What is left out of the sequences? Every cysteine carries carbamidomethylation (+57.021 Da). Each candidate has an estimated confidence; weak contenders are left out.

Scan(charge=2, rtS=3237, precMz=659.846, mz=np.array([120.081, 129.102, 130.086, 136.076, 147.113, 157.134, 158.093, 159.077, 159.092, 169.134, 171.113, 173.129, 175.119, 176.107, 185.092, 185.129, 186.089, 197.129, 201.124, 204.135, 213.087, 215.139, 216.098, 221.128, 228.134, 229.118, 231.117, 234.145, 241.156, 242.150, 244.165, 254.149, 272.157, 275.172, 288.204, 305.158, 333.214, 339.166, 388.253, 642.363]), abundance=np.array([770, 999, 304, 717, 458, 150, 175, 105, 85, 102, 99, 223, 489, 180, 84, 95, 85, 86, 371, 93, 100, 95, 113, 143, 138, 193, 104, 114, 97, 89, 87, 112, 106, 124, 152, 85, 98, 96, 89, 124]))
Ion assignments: 129.10 -> y1-H2O, 130.09 -> y1-NH3, 147.11 -> y1, 159.08 -> b2, 234.15 -> y2, 244.17 -> a3, 254.15 -> b3-H2O, 333.21 -> y3
Best match: ASIQNLTEEVSK
Reliability: strong
Next best: nothing close
PTMs: none
Theoretical neutral mass: 1317.6776 Da
Backbone bonds with an ion: 4 of 11
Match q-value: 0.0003
Protein match: Methyl-accepting chemotaxis protein (TDE_0178, Q73RB3)
Residues: 682-693
Species: Treponema denticola
Order not shown by the fragments: A1-S2, I3-E9

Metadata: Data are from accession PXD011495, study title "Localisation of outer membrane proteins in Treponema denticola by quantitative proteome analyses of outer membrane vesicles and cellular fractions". The specimen is from Treponema denticola ATCC 35405. SDS-PAGE for 6 min, in-gel trypsin digestion, Orbitrap (Q Exactive) LC-MS/MS, label-free quantification with MaxQuant. Conditions of this sample: strain: ATCC 35405. The proteins were cleaved with trypsin. The instrument was Q Exactive, and the fragmentation method was HCD.